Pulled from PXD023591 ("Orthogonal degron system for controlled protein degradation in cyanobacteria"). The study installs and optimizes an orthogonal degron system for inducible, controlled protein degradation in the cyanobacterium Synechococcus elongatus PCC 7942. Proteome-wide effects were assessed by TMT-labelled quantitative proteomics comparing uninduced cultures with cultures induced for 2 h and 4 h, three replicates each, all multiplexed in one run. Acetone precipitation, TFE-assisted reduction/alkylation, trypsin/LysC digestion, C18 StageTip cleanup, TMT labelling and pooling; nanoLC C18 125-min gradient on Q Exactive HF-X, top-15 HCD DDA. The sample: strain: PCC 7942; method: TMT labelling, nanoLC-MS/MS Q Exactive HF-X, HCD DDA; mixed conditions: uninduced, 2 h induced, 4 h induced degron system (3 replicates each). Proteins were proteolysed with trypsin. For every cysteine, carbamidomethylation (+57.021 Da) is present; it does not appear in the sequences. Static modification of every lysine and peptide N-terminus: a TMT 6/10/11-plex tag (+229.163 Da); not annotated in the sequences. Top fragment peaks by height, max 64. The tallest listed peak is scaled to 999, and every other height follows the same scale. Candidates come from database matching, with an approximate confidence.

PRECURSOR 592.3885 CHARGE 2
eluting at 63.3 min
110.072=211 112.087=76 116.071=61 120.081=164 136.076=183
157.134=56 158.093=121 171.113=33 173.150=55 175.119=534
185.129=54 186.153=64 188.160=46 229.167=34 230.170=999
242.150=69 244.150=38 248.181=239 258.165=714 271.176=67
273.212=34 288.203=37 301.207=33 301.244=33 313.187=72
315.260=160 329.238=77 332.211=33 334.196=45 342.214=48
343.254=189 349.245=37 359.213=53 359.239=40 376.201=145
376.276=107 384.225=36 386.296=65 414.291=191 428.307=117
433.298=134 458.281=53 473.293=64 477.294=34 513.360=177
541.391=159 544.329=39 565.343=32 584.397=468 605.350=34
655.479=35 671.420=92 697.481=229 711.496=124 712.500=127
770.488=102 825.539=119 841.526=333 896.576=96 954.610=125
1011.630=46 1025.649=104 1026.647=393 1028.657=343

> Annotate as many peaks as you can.
175.119 → y1 +R
288.203 → y2 +L
359.239 → y3 +A
671.420 → y6 +AIQ
770.488 → y7 +V
841.526 → y8 +A
343.254 → b1 +I
414.291 → b2 +A
513.360 → b3 +V
584.397 → b4 +A
697.481 → b5 +I
825.539 → b6 +Q
896.576 → b7 +A
158.093 → y1-NH3
271.176 → y2-NH3
342.214 → y3-NH3
315.260 → a1
386.296 → a2
242.150 → int(AVA)
313.187 → int(AIQ)
384.225 → int(AIQA)
112.087 → imm(R-NH3)
230.170 → whole tag

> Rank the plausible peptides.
{"IAVAIQALR": "near certain"}

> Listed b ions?
b1, b2, b3, b4, b5, b6 and b7.

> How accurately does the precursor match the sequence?
Error in ppm: -2.3 (calculated m/z 592.3898).